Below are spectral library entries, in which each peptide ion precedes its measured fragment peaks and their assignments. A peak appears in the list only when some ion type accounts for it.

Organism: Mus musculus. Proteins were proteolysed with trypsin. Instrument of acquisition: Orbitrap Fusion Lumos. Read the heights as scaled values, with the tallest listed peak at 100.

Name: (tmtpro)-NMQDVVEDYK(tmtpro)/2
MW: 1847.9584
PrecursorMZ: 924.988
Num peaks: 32
136.076 5 imm Y
305.214 31 intact tag
343.161 3 QDV internal
375.134 5 MQD internal
391.262 5 a1
419.257 52 b1
451.320 45 y1
522.303 8 a2
550.298 17 b2
614.384 70 y2
650.361 6 a3
678.356 23 b3
729.411 26 y3
776.357 7 b4-17
793.384 100 b4
840.441 6 y4-18
858.453 35 y4
864.455 11 a5
892.452 54 b5
957.520 28 y5
963.527 4 a6
991.520 33 b6
1056.589 20 y6
1120.560 23 b7
1171.614 9 y7
1218.564 7 b8-17
1235.589 46 b8
1282.649 3 y8-17
1299.674 7 y8
1370.657 5 a9
1398.653 7 b9
1430.713 6 y9
Conf.: 99%